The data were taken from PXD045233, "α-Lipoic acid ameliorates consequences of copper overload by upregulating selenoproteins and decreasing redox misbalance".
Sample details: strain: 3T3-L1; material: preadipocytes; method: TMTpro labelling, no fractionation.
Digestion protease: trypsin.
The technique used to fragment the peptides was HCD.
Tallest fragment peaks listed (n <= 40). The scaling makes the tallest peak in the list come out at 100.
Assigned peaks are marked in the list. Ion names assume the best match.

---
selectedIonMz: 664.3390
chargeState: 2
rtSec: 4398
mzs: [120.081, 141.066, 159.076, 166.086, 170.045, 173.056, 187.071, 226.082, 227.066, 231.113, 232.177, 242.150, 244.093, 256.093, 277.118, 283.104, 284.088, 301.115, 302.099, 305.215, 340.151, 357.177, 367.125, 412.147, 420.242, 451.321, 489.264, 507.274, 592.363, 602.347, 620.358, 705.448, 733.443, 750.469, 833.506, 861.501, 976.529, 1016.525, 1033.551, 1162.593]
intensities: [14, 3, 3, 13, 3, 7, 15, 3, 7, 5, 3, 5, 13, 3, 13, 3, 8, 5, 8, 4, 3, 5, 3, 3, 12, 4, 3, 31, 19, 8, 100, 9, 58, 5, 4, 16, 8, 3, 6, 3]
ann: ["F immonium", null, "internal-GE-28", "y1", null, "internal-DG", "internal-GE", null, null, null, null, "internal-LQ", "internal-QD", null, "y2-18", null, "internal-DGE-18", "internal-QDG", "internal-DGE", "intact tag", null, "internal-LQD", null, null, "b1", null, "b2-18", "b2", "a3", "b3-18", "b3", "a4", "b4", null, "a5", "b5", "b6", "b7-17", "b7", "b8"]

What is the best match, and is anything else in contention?
(tmtpro)-DSLLQDGEF (0.99)

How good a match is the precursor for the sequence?
m/z calculated: 664.3387. Resulting error: +0.5 ppm.